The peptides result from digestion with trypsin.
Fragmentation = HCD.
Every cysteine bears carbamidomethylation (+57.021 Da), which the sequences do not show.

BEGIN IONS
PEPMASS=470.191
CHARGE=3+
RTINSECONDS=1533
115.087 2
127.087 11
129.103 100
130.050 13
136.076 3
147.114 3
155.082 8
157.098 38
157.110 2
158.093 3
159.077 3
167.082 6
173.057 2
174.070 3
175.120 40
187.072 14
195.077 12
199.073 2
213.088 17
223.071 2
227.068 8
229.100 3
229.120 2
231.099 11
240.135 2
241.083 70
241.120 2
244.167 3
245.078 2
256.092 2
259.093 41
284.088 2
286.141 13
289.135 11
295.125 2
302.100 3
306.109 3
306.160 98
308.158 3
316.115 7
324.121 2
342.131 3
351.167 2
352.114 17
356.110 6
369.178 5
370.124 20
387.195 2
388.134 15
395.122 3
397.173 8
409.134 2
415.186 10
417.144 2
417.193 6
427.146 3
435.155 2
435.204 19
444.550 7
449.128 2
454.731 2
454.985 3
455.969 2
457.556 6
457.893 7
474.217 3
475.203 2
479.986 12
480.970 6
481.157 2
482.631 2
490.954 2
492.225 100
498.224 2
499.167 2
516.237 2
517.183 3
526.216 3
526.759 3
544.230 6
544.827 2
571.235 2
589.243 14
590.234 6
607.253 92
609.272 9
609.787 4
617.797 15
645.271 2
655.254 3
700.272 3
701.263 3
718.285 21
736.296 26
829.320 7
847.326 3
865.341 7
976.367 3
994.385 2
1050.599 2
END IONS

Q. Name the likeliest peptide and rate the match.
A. GVEEEEEDGEMR (firm, 99%)

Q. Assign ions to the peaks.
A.
* 129.103 = a2
* 492.225 = y4
* 306.160 = y2
* 607.253 = y5
* 241.083 = int. EE-H2O
* 259.093 = int. EE
* 175.120 = y1
* 157.098 = b2
* 736.296 = y6
* 718.285 = y6-H2O
* 370.124 = int. EEE-H2O
* 435.204 = y3
* 388.134 = int. EEE
* 187.072 = int. GE
* 589.243 = y5-H2O
* 286.141 = b3
* 289.135 = y2-NH3
* 231.099 = int. EE-CO
* 415.186 = b4
* 227.068 = int. ED-H2O
* 397.173 = b4-H2O
* 865.341 = y7
* 544.230 = b5
* 417.193 = y3-H2O
* 526.216 = b5-H2O
* 976.367 = y8-H2O
* 158.093 = y1-NH3
* 474.217 = y4-H2O
* 847.326 = y7-H2O
* 517.183 = int. EEEE
* 655.254 = b6-H2O
* 159.077 = int. GE-CO
* 302.100 = int. EDG
* 245.078 = int. ED
* 173.057 = int. DG
* 229.120 = int. VE
* 994.385 = y8
* 475.203 = y4-NH3
* 284.088 = int. EDG-H2O
* 295.125 = y5-H2O++
* 157.110 = y1-H2O

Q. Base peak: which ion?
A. m/z 129.103 is labelled a2, which refers to the first 2 residues (GV), charge 1+, minus CO.

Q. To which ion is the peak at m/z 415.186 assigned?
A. m/z 415.186 is due to b4, that is, the first 4 residues (GVEE), charge 1+.